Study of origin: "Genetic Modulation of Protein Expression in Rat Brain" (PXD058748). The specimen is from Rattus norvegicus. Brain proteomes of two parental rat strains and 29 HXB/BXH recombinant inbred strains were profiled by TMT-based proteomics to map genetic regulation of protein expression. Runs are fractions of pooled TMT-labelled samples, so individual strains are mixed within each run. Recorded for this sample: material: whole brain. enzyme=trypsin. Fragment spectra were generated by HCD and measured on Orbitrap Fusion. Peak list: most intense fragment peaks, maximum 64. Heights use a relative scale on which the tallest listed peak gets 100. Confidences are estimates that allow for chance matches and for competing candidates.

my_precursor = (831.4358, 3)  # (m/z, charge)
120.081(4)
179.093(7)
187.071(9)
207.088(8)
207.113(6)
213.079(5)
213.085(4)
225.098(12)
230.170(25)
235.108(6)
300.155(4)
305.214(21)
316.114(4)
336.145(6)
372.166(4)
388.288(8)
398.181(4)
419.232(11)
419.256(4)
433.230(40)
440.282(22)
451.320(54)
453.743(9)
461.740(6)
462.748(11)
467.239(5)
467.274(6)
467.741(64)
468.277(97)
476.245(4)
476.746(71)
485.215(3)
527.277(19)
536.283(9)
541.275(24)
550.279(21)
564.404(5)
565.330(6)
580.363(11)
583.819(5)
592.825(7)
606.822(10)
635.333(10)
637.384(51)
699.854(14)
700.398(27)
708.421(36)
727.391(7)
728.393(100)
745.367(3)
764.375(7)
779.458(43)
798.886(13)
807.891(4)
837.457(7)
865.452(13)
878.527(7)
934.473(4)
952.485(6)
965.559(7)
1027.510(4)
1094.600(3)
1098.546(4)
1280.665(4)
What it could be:
  [TMTpro]-YPYHSFIGEESVAAGEK[TMTpro] (99%)
PTMs: a TMTpro tag on the N-terminus and a TMTpro tag on K17; Calculated monoisotopic mass: 2491.2880 Da; Intensity explained: 84%; Bond coverage: 16 of 16; Observed mass: 2491.286 Da
Labelled peaks:
120.081(4) [Imm-F]
179.093(7) [unknown]
187.071(9) [int GE]
207.088(8) [int HS-H2O]
207.113(6) [int SF-CO]
213.079(5) [unknown]
213.085(4) [unknown]
225.098(12) [int HS]
230.170(25) [unknown]
235.108(6) [int SF]
300.155(4) [int IGE]
305.214(21) [tag ion]
316.114(4) [int GEE]
336.145(6) [unknown]
372.166(4) [int HSF]
388.288(8) [unknown]
398.181(4) [int PYH]
419.232(11) [unknown]
419.256(4) [unknown]
433.230(40) [b4^2]
440.282(22) [a1]
451.320(54) [y1]
453.743(9) [unknown]
461.740(6) [unknown]
462.748(11) [unknown]
467.239(5) [unknown]
467.274(6) [unknown]
467.741(64) [b5-H2O^2]
468.277(97) [b1]
476.245(4) [unknown]
476.746(71) [b5^2]
485.215(3) [int PYHS]
527.277(19) [unknown]
536.283(9) [unknown]
541.275(24) [b6-H2O^2]
550.279(21) [b6^2]
564.404(5) [unknown]
565.330(6) [b2]
580.363(11) [y2]
583.819(5) [unknown]
592.825(7) [unknown]
606.822(10) [b7^2]
635.333(10) [b8^2]
637.384(51) [y3]
699.854(14) [b9^2]
700.398(27) [a3]
708.421(36) [y4]
727.391(7) [unknown]
728.393(100) [b3]
745.367(3) [int PYHSFI]
764.375(7) [b10^2]
779.458(43) [y5]
798.886(13) [b11-H2O^2]
807.891(4) [b11^2]
837.457(7) [a4]
865.452(13) [b4]
878.527(7) [y6]
934.473(4) [b5-H2O]
952.485(6) [b5]
965.559(7) [y7]
1027.510(4) [unknown]
1094.600(3) [y8]
1098.546(4) [unknown]
1280.665(4) [y10]